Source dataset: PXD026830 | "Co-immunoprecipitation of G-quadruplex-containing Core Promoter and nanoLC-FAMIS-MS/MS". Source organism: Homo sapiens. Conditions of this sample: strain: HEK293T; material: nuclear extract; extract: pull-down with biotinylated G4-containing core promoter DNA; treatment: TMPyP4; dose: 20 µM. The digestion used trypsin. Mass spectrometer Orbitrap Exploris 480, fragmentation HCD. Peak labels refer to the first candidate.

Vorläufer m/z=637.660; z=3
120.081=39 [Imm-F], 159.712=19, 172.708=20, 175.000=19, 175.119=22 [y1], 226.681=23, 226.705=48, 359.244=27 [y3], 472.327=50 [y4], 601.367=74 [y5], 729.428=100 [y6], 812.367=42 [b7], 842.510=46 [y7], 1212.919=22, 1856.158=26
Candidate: LFEM[Oxidation]GFAEQLQEIIAR
Assignment confidence: very likely
Mods: oxidation on M4; Formula: C86H135N21O26S; Calculated mass: 1909.9608 Da; Share of listed intensity explained: 69%; Backbone bonds with an ion: 7 of 15; From protein: ATP-dependent RNA helicase DDX54 (DDX54, Q8TDD1); Protein positions: 252-267